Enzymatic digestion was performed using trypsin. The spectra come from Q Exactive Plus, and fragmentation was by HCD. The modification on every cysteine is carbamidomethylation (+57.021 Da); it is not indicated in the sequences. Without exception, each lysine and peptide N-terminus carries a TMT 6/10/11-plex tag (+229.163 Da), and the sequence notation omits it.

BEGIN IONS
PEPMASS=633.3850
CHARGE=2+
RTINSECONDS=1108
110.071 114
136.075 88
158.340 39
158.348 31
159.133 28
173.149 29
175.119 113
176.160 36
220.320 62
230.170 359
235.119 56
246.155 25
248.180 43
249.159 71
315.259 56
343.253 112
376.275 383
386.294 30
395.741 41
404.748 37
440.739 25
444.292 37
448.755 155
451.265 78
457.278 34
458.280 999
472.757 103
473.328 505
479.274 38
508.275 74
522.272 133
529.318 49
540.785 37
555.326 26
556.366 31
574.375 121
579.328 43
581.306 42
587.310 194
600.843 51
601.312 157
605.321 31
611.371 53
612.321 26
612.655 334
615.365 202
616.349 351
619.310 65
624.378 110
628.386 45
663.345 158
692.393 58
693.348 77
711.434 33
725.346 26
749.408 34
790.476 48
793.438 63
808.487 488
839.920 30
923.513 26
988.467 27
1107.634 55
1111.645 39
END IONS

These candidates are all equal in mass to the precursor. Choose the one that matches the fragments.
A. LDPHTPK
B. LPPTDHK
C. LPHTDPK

A fits best.

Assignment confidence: almost certain, 99%
Annotation:
458.280	b2
473.328	y2
808.487	y5
376.275	y1
230.170	intact tag
574.375	y3
110.071	Imm-H
343.253	b1
624.378	precursor-18^2+
793.438	b5
692.393	b4
315.259	a1
235.119	internal PH
790.476	y5-18
395.741	y5-18^2+
404.748	y5^2+
711.434	y4
556.366	y3-18
923.513	y6